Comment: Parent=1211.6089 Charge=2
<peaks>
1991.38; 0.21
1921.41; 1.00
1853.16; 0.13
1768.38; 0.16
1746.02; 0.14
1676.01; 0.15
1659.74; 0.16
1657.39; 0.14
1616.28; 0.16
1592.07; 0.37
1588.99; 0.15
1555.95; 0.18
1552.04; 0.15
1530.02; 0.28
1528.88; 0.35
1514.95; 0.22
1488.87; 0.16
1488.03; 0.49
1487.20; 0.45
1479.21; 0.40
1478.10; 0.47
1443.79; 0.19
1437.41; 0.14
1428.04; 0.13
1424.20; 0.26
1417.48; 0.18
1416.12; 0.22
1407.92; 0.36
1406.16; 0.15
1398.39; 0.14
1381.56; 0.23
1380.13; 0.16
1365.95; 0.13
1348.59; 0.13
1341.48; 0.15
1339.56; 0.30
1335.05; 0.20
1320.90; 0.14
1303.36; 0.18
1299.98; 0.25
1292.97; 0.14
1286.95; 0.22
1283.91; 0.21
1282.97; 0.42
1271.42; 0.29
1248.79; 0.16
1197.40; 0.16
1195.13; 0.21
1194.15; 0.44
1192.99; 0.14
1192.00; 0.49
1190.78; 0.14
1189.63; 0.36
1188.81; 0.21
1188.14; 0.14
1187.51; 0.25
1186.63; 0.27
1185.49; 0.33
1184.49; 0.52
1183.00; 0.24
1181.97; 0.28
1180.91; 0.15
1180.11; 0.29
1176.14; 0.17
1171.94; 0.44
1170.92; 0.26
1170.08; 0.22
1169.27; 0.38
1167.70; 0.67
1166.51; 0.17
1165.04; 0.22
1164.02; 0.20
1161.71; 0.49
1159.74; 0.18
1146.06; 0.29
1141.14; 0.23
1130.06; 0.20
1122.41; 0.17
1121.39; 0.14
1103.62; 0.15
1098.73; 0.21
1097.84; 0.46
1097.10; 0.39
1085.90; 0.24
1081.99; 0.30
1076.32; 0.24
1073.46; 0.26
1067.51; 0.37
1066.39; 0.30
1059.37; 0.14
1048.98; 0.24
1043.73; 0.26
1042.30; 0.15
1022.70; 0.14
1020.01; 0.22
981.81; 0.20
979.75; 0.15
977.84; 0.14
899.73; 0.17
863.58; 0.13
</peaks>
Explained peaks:
979.75,y8
1167.70,y10
1478.10,y14
1592.07,y15
1853.16,y17
1443.79,b14
1479.21,y14 M+1
ID: QIQSLNFNPGGVTSM[Oxidation]LQVVDMK - 0.70; alternatively QIQSLNFNPGGVTSMLQVVDM[Oxidation]K - 0.15
These differ only in where the modification sits.

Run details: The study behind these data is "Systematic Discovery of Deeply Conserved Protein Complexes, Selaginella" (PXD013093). Material from Selaginella moellendorffii was analysed. enzyme=trypsin. Spectra from Orbitrap Fusion Lumos. Fragment masses are of low resolution, good to about 0.5 m/z.